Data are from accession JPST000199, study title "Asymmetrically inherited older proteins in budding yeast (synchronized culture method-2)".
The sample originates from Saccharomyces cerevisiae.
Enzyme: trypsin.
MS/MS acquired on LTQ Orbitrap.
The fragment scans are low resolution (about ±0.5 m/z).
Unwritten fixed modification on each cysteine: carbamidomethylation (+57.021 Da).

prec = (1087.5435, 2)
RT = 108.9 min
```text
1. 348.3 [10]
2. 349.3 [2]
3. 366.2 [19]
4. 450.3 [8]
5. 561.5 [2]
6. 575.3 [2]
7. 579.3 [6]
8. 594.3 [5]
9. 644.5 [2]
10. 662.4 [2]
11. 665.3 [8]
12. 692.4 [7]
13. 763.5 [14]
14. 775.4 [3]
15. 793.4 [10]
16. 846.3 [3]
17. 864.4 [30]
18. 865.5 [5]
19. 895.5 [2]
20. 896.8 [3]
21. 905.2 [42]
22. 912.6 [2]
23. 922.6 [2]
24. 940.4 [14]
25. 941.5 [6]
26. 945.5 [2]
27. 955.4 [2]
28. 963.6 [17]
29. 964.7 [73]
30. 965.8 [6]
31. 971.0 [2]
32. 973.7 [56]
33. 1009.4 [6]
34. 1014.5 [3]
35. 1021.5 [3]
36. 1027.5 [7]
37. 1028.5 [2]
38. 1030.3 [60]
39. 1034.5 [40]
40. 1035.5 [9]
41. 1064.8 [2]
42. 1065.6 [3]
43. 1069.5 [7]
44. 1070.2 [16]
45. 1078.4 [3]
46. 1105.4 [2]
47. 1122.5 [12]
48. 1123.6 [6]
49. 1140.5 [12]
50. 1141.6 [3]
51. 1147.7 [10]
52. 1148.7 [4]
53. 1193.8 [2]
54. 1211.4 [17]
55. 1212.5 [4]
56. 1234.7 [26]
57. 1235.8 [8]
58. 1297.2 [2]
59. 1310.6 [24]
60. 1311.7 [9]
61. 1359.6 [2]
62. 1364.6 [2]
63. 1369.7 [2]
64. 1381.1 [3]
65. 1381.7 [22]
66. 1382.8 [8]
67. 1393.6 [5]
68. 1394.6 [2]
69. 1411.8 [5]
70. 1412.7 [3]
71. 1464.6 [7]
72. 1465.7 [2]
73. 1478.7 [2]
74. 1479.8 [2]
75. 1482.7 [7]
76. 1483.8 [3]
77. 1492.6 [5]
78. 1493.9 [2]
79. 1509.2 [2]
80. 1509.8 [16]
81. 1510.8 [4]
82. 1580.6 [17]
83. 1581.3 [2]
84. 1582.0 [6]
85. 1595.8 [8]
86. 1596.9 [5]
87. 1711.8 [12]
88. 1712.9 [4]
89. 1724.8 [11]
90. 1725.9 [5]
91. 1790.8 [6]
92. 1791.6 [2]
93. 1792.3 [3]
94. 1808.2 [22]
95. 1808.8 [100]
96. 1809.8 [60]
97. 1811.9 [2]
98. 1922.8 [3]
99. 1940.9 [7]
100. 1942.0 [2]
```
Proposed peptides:
1. DLHPMAQFSIAVTALESESK - 99%
Elemental formula: C95H152N24O32S
Intensity explained: 85%
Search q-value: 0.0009
Stretches of unproven order: S19-K20
What each peak is: 348.3 [b3-H2O]; 366.2 [b3]; 450.3 [y4]; 579.3 [y5]; 594.3 [b5]; 665.3 [b6]; 692.4 [y6]; 763.5 [y7]; 775.4 [b7-H2O]; 793.4 [b7]; 846.3 [y8-H2O]; 864.4 [y8]; 865.5 [y8 M+1]; 905.2 [y17^2+]; 940.4 [b8]; 941.5 [b8 M+1]; 945.5 [y9-H2O]; 963.6 [y9]; 964.7 [y18-H2O^2+]; 971.0 [b18^2+]; 973.7 [y18^2+]; 1009.4 [b9-H2O]; 1027.5 [b9]; 1028.5 [b9 M+1]; 1030.3 [y19^2+]; 1034.5 [y10]; 1035.5 [y10 M+1]; 1122.5 [b10-H2O]; 1140.5 [b10]; 1141.6 [b10 M+1]; 1147.7 [y11]; 1148.7 [y11 M+1]; 1211.4 [b11]; 1212.5 [b11 M+1]; 1234.7 [y12]; 1235.8 [y12 M+1]; 1310.6 [b12]; 1311.7 [b12 M+1]; 1381.7 [y13]; 1382.8 [y13 M+1]; 1393.6 [b13-H2O]; 1411.8 [b13]; 1412.7 [b13 M+1]; 1464.6 [b14-H2O]; 1482.7 [b14]; 1483.8 [b14 M+1]; 1509.8 [y14]; 1510.8 [y14 M+1]; 1595.8 [b15]; 1596.9 [b15 M+1]; 1711.8 [y16]; 1712.9 [y16 M+1]; 1724.8 [b16]; 1725.9 [b16 M+1]; 1808.8 [y17]; 1809.8 [y17 M+1]; 1811.9 [b17]; 1922.8 [b18-H2O]; 1940.9 [b18]; 1942.0 [b18 M+1]